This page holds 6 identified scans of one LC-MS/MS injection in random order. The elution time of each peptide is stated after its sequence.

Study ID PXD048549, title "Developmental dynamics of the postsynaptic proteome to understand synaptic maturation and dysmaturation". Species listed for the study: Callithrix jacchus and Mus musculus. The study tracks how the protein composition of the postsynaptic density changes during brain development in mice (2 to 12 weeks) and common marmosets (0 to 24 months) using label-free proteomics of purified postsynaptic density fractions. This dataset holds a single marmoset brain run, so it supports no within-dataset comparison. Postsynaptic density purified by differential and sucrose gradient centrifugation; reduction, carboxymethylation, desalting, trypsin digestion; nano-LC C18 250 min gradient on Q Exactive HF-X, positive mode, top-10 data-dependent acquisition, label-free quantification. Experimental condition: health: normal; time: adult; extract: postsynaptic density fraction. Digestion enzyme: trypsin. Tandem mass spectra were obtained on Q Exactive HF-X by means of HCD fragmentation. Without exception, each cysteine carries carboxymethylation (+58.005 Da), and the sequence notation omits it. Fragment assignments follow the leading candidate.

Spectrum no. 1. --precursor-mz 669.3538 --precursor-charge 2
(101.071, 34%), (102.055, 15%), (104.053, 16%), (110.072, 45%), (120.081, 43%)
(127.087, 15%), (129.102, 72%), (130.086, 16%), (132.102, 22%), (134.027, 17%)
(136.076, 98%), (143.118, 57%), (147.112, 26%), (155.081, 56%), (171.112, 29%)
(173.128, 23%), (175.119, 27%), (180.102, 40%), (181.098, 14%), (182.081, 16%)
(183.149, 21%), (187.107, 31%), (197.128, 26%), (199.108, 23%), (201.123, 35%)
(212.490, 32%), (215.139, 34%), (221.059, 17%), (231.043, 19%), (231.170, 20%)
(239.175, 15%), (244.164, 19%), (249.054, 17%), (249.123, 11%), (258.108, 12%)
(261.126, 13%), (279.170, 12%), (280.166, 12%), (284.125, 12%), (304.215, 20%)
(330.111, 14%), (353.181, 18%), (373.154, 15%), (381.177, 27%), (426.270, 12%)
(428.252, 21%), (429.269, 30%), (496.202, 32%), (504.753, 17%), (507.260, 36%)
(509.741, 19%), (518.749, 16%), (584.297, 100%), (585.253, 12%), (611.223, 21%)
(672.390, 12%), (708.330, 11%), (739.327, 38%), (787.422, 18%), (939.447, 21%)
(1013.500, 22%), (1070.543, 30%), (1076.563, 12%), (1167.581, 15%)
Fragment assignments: 132.102 [y1 +I], 231.170 [y2 +V], 429.269 [y4 +PT], 672.390 [y6 +DK], 787.422 [y7 +D], 507.260 [y9++ +PE], 1070.543 [y10 +G], 1167.581 [y11 +P], 584.297 [y11++], 171.112 [b2 +GL], 143.118 [a2], 284.125 [internal GPE], 381.177 [internal PGPE], 426.270 [internal KPTV], 496.202 [internal PGPED], 585.253 [internal PEDDK], 102.055 [immonium E]
Ranking:
1. GLPGPEDDKPTVI (0.99)
RT: 187.4 min

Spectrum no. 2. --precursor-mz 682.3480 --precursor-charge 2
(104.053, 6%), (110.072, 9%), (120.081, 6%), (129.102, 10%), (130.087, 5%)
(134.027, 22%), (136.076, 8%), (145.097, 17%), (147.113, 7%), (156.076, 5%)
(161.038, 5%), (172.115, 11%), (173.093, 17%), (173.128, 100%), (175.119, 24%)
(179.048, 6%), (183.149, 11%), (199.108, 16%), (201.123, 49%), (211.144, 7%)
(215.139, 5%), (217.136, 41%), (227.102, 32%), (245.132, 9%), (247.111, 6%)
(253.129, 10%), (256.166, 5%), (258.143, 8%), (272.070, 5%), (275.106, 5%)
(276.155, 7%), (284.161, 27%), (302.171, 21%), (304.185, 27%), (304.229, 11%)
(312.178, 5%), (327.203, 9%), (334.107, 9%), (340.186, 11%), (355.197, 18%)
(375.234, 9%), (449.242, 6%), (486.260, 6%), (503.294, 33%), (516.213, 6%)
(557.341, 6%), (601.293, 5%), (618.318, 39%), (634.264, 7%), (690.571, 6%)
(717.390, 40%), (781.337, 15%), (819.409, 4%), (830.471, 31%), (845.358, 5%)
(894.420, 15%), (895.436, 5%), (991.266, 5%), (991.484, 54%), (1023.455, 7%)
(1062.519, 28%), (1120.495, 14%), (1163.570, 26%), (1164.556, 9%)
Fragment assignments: 175.119 [y1 +R], 375.234 [y3 +SL], 503.294 [y4 +Q], 618.318 [y5 +D], 717.390 [y6 +V], 830.471 [y7 +L], 991.484 [y8 +C], 1062.519 [y9 +A], 1163.570 [y10 +T], 201.123 [b2 +SL], 302.171 [b3 +T], 486.260 [y4-NH3], 601.293 [y5-NH3], 284.161 [b3-H2O], 355.197 [b4-H2O], 516.213 [b5-H2O], 173.128 [a2], 145.097 [internal TA-CO], 173.093 [internal TA], 215.139 [internal LT], 247.111 [internal CL-CO], 275.106 [internal CL], 334.107 [internal TAC]
Ranking:
1. SLTACLVDQSLR (0.99)
RT: 201.6 min

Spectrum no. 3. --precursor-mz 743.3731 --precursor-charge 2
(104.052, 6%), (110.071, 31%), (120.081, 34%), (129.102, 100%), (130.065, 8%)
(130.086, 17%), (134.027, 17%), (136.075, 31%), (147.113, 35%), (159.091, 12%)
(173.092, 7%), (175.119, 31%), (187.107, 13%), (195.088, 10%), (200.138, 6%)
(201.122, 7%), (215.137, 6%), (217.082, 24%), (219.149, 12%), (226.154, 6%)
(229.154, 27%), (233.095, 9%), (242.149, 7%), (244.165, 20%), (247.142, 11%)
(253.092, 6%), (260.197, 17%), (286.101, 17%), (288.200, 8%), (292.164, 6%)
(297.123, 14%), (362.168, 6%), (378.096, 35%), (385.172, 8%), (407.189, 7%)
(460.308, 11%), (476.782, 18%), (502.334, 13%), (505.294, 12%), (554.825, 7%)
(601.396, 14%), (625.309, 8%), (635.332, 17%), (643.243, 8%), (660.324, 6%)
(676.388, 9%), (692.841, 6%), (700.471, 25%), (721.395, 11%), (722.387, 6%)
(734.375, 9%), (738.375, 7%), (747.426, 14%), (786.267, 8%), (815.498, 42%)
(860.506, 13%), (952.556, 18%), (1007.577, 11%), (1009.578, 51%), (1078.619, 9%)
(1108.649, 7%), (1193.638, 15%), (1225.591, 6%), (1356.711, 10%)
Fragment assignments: 175.119 [y1 +R], 288.200 [y2 +L], 502.334 [y4 +TL], 601.396 [y5 +V], 700.471 [y6 +V], 815.498 [y7 +D], 952.556 [y8 +H], 476.782 [y8++], 1009.578 [y9 +G], 505.294 [y9++], 1108.649 [y10 +V], 554.825 [y10++], 635.332 [y11++ +C], 692.841 [y12++ +D], 217.082 [b2 +TD], 378.096 [b3 +C], 786.267 [b7], 110.071 [immonium H]
Ranking:
1. TDCVGHDVVTLLR (0.99)
RT: 201.0 min

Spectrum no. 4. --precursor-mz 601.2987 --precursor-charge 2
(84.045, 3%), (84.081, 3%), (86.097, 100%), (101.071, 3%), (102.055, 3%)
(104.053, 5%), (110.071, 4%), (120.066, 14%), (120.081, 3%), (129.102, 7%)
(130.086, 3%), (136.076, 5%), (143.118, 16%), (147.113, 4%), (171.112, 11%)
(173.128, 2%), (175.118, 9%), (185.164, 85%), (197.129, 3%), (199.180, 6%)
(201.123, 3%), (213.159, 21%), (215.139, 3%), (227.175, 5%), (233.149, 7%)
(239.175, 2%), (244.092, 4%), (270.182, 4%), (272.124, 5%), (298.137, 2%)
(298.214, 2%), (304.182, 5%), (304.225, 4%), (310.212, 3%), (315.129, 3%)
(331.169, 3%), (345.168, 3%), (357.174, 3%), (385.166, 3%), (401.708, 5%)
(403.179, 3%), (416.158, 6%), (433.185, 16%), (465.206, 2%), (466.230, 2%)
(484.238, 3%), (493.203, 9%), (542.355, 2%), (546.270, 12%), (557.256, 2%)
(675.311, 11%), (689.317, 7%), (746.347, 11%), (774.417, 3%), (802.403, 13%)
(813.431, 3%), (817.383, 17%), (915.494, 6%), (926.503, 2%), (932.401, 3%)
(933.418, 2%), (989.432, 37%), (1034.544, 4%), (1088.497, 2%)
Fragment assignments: 175.118 [y1 +R], 433.185 [y3 +PC], 546.270 [y4 +L], 675.311 [y5 +E], 746.347 [y6 +A], 817.383 [y7 +A], 989.432 [y9 +GD], 1088.497 [y10 +V], 213.159 [b2 +LV], 270.182 [b3 +G], 416.158 [y3-NH3], 185.164 [a2], 244.092 [internal GDA], 272.124 [internal VGD], 315.129 [internal GDAA], 84.045 [immonium E-H2O], 86.097 [immonium L/I], 102.055 [immonium E]
Ranking:
1. LVGDAAELPCR (0.99)
RT: 166.5 min

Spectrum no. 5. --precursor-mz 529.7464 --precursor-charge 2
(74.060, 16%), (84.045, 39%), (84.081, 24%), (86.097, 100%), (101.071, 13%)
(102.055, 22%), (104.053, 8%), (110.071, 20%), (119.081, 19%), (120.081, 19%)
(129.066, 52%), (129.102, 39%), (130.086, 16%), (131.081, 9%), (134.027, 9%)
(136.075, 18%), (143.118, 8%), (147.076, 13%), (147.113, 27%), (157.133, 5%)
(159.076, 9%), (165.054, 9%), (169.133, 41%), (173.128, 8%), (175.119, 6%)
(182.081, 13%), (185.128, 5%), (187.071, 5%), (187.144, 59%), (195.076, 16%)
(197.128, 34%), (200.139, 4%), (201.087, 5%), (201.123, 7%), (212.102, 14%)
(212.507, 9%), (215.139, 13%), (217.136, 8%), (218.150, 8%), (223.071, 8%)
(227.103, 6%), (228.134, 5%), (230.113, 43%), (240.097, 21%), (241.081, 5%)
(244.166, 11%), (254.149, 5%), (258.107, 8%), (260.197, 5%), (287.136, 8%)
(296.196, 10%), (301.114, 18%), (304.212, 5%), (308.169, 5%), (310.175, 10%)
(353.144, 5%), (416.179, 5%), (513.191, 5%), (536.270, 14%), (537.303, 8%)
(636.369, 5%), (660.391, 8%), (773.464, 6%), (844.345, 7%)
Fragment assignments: 147.113 [y1 +K], 310.175 [y2 +Y], 536.270 [y4 +PE], 844.345 [y6 +CF], 215.139 [b2 +TI], 129.102 [y1-H2O], 130.086 [y1-NH3], 197.128 [b2-H2O], 74.060 [a1], 187.144 [a2], 84.045 [immonium E-H2O], 84.081 [immonium K-NH3], 86.097 [immonium L/I], 102.055 [immonium E], 120.081 [immonium F], 136.075 [immonium Y]
Ranking:
1. TICFPEYK (0.95)
RT: 188.3 min

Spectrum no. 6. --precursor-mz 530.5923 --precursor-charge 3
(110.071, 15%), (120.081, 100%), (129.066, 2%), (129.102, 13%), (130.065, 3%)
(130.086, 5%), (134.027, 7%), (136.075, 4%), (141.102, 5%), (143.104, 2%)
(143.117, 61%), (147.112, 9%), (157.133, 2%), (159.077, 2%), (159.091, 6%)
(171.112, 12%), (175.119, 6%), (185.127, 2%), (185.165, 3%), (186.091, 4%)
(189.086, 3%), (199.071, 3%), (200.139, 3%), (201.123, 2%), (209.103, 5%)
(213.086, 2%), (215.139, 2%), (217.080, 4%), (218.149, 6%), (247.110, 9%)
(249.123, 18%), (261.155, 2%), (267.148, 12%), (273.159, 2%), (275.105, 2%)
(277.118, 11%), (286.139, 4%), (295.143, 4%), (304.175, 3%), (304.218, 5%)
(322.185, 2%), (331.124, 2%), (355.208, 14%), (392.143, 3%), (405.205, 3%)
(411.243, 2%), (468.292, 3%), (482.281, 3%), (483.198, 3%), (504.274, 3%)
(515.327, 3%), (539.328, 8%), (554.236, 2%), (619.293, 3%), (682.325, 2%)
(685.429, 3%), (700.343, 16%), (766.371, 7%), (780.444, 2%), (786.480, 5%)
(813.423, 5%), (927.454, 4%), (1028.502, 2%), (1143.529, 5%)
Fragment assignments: 147.112 [y1 +K], 218.149 [y2 +A], 355.208 [y3 +H], 468.292 [y4 +I], 539.328 [y5 +A], 700.343 [y6 +C], 813.423 [y7 +L], 171.112 [b2 +GL], 129.102 [y1-H2O], 130.086 [y1-NH3], 200.139 [y2-H2O], 201.123 [y2-NH3], 143.117 [a2], 157.133 [internal AI-CO], 185.127 [internal AI], 189.086 [internal DT-CO], 199.071 [internal DT-H2O], 209.103 [internal HA], 217.080 [internal DT], 247.110 [internal LC-CO], 249.123 [internal FE-CO], 275.105 [internal LC], 277.118 [internal FE], 322.185 [internal AIH], 331.124 [internal DTN], 392.143 [internal FED], 483.198 [internal CAIH], 110.071 [immonium H], 120.081 [immonium F]
Ranking:
1. GLFEDTNLCAIHAK (0.99)
RT: 199.3 min